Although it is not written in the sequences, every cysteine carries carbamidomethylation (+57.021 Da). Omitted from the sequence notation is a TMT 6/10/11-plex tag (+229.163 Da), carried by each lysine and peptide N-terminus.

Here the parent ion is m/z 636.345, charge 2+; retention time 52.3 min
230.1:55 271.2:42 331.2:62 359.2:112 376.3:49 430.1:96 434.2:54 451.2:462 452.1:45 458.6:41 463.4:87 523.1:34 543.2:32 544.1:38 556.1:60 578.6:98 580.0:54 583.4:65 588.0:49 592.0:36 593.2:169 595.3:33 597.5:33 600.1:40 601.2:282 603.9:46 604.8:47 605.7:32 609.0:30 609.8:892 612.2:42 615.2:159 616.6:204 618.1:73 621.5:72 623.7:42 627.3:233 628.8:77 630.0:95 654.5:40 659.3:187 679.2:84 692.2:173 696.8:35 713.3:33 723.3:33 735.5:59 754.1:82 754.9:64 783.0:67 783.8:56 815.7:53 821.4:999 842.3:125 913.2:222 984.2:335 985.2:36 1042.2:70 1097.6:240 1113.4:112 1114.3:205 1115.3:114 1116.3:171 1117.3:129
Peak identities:
271.2  y2-NH3
359.2  b1
430.1  b2
434.2  y3-NH3
451.2  y3
452.1  y3 isotope
593.2  b3
627.3  parent-H2O²⁺
679.2  y5
692.2  b4
821.4  b5
842.3  y6
913.2  y7
984.2  b6
985.2  b6 isotope
1097.6  b7
Sequence: EAYVEYLR
Assignment confidence: very strong, 99%
PTMs: only the fixed ones | Calculated monoisotopic mass: 1270.6760 Da | Explained intensity: 43% | Protein match: VPS9 domain-containing protein 1 (Vps9d1, Q8C190) | Location: 34-41 | Stretches of unproven order: none

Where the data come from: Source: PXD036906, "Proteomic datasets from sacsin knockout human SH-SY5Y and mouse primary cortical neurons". The specimen is from Mus musculus. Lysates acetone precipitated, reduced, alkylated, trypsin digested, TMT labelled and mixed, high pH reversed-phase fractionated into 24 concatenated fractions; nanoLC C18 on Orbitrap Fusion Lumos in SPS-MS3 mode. Protein cleavage by trypsin. Which fragmentation method? CID. Fragments were measured at unit resolution, so match them within 0.5 m/z.